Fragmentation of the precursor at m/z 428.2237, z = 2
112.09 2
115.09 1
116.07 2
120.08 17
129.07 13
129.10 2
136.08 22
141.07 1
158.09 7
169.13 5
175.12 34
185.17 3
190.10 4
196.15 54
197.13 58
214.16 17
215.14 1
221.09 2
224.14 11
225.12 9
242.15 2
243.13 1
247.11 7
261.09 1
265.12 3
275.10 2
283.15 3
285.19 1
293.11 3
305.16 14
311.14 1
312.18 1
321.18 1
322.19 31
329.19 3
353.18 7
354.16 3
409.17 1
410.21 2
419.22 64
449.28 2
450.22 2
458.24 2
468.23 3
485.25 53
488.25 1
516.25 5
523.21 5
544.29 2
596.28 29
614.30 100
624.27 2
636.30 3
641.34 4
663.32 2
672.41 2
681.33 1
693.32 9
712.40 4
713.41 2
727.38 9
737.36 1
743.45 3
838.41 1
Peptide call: QIEYFR
Match confidence: 99%
Mods: none
Formula: C40H58N10O11
Mass error: +4.9 ppm
From protein: Cytospin-A (SPECC1L, Q69YQ0)
Protein positions: 462-467
Organism: Homo sapiens
Neutral mass: 854.433 Da
Residues whose order the peaks leave open: none
Annotation: Imm-R-NH3 = 112.09, Imm-F = 120.08, Imm-Y = 136.08, y1-NH3 = 158.09, y1 = 175.12, a2 = 214.16, internal-IE-CO = 215.14, b2-H2O = 224.14, b2-NH3 = 225.12, b2 = 242.15, internal-IE = 243.13, internal-EY-CO = 265.12, internal-EY-H2O = 275.10, internal-YF-CO = 283.15, internal-EY = 293.11, y2-NH3 = 305.16, internal-YF = 311.14, y2 = 322.19, b3-H2O = 353.18, b3-NH3 = 354.16, prec-H2O++ = 419.22, y3-NH3 = 468.23, y3 = 485.25, b4-H2O = 516.25, y4-H2O = 596.28, y4 = 614.30, b5-H2O = 663.32, b5 = 681.33, y5 = 727.38

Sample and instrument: The sample is from Homo sapiens. Enzyme used for proteolysis: trypsin. Fragmentation method: HCD.